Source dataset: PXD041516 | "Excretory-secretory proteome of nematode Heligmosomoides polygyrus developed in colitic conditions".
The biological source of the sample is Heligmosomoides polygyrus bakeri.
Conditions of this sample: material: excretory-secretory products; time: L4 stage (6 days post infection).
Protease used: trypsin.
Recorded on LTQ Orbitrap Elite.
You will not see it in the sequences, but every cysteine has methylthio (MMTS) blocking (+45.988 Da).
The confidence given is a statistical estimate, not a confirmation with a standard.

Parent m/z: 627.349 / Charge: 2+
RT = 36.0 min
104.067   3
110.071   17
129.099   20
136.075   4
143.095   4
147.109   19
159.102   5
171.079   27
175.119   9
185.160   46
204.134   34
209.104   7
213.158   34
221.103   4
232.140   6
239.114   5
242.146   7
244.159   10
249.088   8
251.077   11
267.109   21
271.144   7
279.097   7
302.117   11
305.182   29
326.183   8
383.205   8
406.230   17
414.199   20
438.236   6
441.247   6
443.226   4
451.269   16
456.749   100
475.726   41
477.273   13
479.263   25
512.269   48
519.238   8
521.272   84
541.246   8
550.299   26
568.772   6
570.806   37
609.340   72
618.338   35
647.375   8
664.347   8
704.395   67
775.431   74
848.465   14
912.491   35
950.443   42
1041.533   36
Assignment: LVEHAGGIATTGK
Confidence: very likely, 90%
Calculated monoisotopic mass: 1252.6776 Da; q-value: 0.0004; Precursor neutral mass: 1252.683 Da; Cleavage: one end was not made by the enzyme; Stretches of unproven order: G12-K13
Matched peaks:
104.067   3 <n/a>
110.071   17 <immonium H>
129.099   20 <n/a>
136.075   4 <n/a>
143.095   4 <n/a>
147.109   19 <n/a>
159.102   5 <n/a>
171.079   27 <n/a>
175.119   9 <n/a>
185.160   46 <n/a>
204.134   34 <y2>
209.104   7 <int HA>
213.158   34 <b2>
221.103   4 <n/a>
232.140   6 <n/a>
239.114   5 <int EH-CO>
242.146   7 <n/a>
244.159   10 <n/a>
249.088   8 <n/a>
251.077   11 <n/a>
267.109   21 <int EH>
271.144   7 <n/a>
279.097   7 <n/a>
302.117   11 <n/a>
305.182   29 <y3>
326.183   8 <n/a>
383.205   8 <n/a>
406.230   17 <y4>
414.199   20 <n/a>
438.236   6 <n/a>
441.247   6 <n/a>
443.226   4 <n/a>
451.269   16 <a4>
456.749   100 <y10 2+>
475.726   41 <n/a>
477.273   13 <y5>
479.263   25 <b4>
512.269   48 <y11-H2O 2+>
519.238   8 <n/a>
521.272   84 <y11 2+>
541.246   8 <n/a>
550.299   26 <b5>
568.772   6 <n/a>
570.806   37 <y12 2+>
609.340   72 <n/a>
618.338   35 <p-H2O 2+>
647.375   8 <y7>
664.347   8 <b7>
704.395   67 <y8>
775.431   74 <y9>
848.465   14 <b9>
912.491   35 <y10>
950.443   42 <n/a>
1041.533   36 <y11>